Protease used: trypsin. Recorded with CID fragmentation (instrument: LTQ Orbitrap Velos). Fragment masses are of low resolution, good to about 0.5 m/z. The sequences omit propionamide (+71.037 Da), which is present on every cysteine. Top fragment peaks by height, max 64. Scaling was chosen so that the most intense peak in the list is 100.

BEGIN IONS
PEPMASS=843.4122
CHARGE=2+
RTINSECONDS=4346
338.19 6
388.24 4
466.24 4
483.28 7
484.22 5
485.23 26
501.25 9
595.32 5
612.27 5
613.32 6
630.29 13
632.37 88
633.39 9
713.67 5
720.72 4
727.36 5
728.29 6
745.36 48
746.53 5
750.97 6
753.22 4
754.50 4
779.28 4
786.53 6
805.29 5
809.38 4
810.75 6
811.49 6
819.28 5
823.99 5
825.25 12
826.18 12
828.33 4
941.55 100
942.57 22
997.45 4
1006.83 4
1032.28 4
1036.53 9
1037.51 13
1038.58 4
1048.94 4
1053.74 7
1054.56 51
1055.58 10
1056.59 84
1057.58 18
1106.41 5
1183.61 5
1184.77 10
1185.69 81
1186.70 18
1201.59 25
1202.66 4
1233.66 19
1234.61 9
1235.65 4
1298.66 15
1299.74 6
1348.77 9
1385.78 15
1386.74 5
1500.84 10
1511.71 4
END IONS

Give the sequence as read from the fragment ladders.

Taking the precursor at m/z 843.4122 with its charge of 2+, we get a neutral mass of 1684.810 Da.

Here is the y series, read from the C-terminus and starting from water plus a proton (19.018):
y2 338.19: +319.17 = maybe R + Y; order not shown
y3 485.23: +147.04 = F
y4 632.37: +147.14 = F
y ion 941.55: +309.18 = a gap, not read here
y ion 1056.59: +115.04 = D
y ion 1185.69: +129.10 = E
y ion 1298.66: +112.97 = L/I
y ion 1385.78: +87.12 = S
y ion 1500.84: +115.06 = D
Last y ion to MH+: 184.98 = maybe A + N, or G + K/Q; order not shown

b fragments, read from the N-terminus, starting with one proton (1.007):
b ion 388.24: +387.23 = a gap, not read here
b ion 501.25: +113.01 = L/I
b ion 630.29: +129.04 = E
b ion 1054.56: +424.27 = a gap, not read here
b ion 1201.59: +147.03 = F
b ion 1348.77: +147.18 = F
b ion 1511.71: +162.94 = Y
Subtracting water and the last b ion from MH+: 156.10 = R

That gives [gap 184.98]DSLED[gap 309.18]FFYR; these steps do not settle the rest. I and L are not distinguished.

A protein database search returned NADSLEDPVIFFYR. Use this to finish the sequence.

184.98: NA, 185.080 by calculation
309.18: PVI, 309.205 by calculation
Calculated mass 1684.810 Da; observed 1684.810 Da.

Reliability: firm
What each peak is:
| m/z | ion |
|---|---|
| 338.19 | y2 |
| 388.24 | b4 |
| 483.28 | b5-H2O |
| 485.23 | y3 |
| 501.25 | b5 |
| 612.27 | b6-H2O |
| 613.32 | b6-NH3 |
| 630.29 | b6 |
| 632.37 | y4 |
| 633.39 | y4+i |
| 728.29 | b7-NH3 |
| 745.36 | b7 or y5 |
| 750.97 | y12²⁺ |
| 786.53 | y13²⁺ |
| 941.55 | y7 |
| 942.57 | y7+i |
| 1036.53 | b10-H2O |
| 1037.51 | b10-NH3 |
| 1054.56 | b10 |
| 1055.58 | b10+i |
| 1056.59 | y8 |
| 1057.58 | y8+i |
| 1183.61 | b11-H2O |
| 1185.69 | y9 |
| 1186.70 | y9+i |
| 1201.59 | b11 |
| 1202.66 | b11+i |
| 1298.66 | y10 |
| 1299.74 | y10+i |
| 1348.77 | b12 |
| 1385.78 | y11 |
| 1386.74 | y11+i |
| 1500.84 | y12 |
| 1511.71 | b13 |